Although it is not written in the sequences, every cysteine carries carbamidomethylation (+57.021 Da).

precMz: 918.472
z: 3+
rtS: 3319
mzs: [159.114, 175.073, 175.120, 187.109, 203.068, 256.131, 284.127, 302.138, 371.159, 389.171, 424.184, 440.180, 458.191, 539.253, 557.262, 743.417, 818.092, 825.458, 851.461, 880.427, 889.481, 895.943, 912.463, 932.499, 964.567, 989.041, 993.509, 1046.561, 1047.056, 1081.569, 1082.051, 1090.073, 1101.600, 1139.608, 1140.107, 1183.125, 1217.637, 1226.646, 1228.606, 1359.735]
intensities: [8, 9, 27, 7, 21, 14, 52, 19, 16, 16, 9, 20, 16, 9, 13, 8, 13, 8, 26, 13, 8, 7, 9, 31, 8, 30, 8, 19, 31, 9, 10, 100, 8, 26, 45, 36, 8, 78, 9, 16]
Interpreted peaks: 159.11 SV-CO internal | 175.07 a2 | 175.12 y1 | 187.11 SV internal | 203.07 b2 | 284.13 b3-H2O | 302.14 b3 | 371.16 b4-H2O | 389.17 b4 | 458.19 b5-H2O | 557.26 b6-H2O | 743.42 y12^2 | 818.09 y21^3 | 851.46 y7 | 912.46 precursor-H2O^3 | 932.50 y15^2 | 989.04 y16^2 | 1046.56 y17^2 | 1047.06 y17^2 M+1 | 1081.57 y18-NH3^2 | 1090.07 y18^2 | 1139.61 y19^2 | 1140.11 y19^2 M+1 | 1183.13 y20^2 | 1217.64 y21-H2O^2 | 1226.65 y21^2
Top hit: DSVSSVSDISQYRVEHLTTFVLDR [0.99]
Matched intensity: 82%
Protein: Epidermal growth factor receptor kinase substrate 8 (EPS8, Q12929)
Residues: 54-77
Neutral mass: 2752.394 Da

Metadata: organism=Homo sapiens. Digestion was done with trypsin. The experiment used HCD for fragmentation.